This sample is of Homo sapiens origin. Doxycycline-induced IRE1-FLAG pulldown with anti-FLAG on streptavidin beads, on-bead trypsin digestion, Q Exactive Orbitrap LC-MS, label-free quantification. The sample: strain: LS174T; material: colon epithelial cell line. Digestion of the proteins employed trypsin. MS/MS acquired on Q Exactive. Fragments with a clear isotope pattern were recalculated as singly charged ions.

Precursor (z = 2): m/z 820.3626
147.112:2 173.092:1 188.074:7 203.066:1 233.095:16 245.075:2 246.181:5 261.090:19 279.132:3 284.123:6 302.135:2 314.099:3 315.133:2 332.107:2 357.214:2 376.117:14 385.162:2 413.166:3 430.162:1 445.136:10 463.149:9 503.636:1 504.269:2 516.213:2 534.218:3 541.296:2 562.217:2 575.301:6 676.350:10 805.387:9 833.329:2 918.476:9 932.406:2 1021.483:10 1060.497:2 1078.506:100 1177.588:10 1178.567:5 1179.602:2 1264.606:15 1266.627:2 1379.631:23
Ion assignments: 147.112: y1, 246.181: y2, 504.269: y4, 575.301: y5, 676.350: y6, 805.387: y7, 918.476: y8, 1021.483: y9, 1078.506: y10, 1264.606: y12, 1379.631: y13, 261.090: b2, 376.117: b3, 463.149: b4, 562.217: b5, 357.214: y3-H2O, 1060.497: y10-H2O, 445.136: b4-H2O, 233.095: a2, 534.218: a5, 173.092: int. TA, 203.066: int. DS, 245.075: int. ED, 284.123: int. DSV-H2O, 302.135: int. DSV, 314.099: int. EDS-H2O, 332.107: int. EDS
Putative IDs:
1) MEDSVGCLETAEEVK [very high]
Monoisotopic mass: 1638.7117 Da | Cleavages seen: 12 of 14 | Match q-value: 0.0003 | Protein's organism: Homo sapiens | Observed mass: 1638.711 Da | Residues whose order the peaks leave open: M1-E2